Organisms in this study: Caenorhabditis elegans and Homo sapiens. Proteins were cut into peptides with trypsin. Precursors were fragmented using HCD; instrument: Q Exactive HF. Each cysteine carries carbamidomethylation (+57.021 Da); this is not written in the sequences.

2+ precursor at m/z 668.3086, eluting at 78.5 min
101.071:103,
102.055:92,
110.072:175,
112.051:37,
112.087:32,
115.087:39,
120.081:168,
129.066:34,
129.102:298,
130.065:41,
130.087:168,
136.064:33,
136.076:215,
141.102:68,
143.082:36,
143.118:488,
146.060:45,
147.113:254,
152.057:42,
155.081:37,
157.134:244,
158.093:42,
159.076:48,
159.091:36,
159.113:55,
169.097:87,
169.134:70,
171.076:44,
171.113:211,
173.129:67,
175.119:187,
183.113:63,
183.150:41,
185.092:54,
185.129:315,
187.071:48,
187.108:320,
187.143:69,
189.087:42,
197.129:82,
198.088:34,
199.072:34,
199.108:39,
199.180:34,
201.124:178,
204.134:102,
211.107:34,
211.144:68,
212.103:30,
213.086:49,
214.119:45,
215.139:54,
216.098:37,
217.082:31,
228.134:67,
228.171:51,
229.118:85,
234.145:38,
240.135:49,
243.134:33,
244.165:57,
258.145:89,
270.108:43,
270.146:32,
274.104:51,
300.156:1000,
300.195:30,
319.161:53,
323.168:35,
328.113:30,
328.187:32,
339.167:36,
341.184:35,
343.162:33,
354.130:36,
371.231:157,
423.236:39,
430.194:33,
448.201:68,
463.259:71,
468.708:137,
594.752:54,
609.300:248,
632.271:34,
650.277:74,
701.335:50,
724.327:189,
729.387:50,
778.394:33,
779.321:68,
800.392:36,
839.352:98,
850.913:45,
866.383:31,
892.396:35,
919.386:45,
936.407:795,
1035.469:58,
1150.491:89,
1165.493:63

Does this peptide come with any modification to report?
Yes, specifically oxidation on W8.

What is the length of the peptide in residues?
12 residues in total.

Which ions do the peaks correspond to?
a2: 143.118
y2-NH3: 187.108
y1-H2O: 129.102
y1: 147.113
b2: 171.113
y1-NH3: 130.087
y2: 204.134
immonium E: 102.055
y5: 650.277
y4: 448.201
y6: 779.321
b3: 228.134
y10: 1165.493
y3: 319.161
internal GDT: 274.104
immonium W: 159.091
y7: 892.396
y5-H2O: 632.271
b4: 343.162
y4-H2O: 430.194

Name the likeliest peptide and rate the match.
AVGDTIEW(ox)EDGK
Confidence: 90%

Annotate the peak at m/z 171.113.
The ion observed at m/z 171.113 is b2. It represents the first 2 residues (AV), charge 1+.

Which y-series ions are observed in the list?
y1, y2, y3, y4, y5, y6, y7 and y10.